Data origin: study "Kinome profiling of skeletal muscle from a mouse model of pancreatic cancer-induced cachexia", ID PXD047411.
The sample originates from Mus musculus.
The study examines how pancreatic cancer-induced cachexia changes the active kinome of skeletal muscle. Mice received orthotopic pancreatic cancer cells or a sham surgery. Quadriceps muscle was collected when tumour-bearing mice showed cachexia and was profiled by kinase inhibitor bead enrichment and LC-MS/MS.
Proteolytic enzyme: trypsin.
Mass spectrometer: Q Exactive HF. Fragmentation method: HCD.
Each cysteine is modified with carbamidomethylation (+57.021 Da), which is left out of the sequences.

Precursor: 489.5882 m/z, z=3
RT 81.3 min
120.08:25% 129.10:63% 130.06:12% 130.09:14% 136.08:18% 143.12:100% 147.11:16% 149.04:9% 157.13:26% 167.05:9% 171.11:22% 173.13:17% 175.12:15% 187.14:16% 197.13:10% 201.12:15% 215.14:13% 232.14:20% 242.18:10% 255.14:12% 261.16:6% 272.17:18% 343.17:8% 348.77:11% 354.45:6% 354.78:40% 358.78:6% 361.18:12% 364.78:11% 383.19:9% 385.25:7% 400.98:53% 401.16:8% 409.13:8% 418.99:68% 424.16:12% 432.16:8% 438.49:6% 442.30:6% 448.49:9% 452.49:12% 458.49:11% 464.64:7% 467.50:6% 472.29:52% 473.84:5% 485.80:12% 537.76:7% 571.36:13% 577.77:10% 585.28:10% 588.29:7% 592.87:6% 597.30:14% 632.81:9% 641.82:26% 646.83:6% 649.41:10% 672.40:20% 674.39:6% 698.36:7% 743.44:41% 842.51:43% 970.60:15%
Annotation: 120.08 is Imm-F; 129.10 is y(1)-H2O; 130.09 is y(1)-NH3; 147.11 is y(1); 157.13 is a(2); 197.13 is y(3)^2+; 585.28 is y(10)^2+; 632.81 is y(11)-H2O^2+; 641.82 is y(11)^2+; 674.39 is y(6); 698.36 is y(12)^2+
Hits:
1. ALLTVQEPPSFVK plus a calcium ion in place of two protons (+37.947 Da), site not determined (confidence 40%)
2. anything else (confidence 60%)
Measured neutral mass: 1465.743 Da